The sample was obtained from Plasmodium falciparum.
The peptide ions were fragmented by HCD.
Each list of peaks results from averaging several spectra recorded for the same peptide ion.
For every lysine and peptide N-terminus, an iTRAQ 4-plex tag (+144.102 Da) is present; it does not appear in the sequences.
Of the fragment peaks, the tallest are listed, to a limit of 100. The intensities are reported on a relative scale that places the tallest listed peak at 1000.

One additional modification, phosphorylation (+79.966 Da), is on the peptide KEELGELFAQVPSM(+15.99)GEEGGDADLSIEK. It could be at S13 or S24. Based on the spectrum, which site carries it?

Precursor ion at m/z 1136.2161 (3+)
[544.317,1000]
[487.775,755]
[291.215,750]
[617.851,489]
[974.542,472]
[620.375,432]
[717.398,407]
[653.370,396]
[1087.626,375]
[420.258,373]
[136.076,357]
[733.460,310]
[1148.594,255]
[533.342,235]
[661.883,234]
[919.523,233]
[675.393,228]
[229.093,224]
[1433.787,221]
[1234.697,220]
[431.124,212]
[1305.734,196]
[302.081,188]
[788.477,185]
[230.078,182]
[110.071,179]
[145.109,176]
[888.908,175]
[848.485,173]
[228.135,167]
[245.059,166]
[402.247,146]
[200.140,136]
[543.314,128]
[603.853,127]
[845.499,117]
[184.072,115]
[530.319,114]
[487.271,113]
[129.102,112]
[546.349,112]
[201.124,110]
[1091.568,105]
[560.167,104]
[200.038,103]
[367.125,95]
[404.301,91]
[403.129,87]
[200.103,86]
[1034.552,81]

The modification is assigned to S13: KEELGELFAQVPS(+79.97)M(+15.99)GEEGGDADLSIEK. It is S13, and not S24, that fits y4 at 620.375, y5 at 733.460 and y10 at 1148.594.

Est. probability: 99%
Assignments: intact tag = 145.109, internal-AQ = 200.103, internal-QV-CO = 200.140, internal-LS = 201.124, internal-QV = 228.135, internal-GGD = 230.078, y1 = 291.215, y2-H2O = 402.247, y2 = 420.258, b6 2+ = 487.775, y3 = 533.342, b7 2+ = 544.317, b2 = 546.349, b8 2+ = 617.851, y4 = 620.375, b9 2+ = 653.370, b3 = 675.393, b10 2+ = 717.398, y5 = 733.460, b4 = 788.477, b5 = 845.499, y6 = 848.485, y16-H3PO4 2+ = 888.908, y7 = 919.523, b6 = 974.542, y8 = 1034.552, b7 = 1087.626, y9 = 1091.568, y10 = 1148.594, b8 = 1234.697, b9 = 1305.734, b10 = 1433.787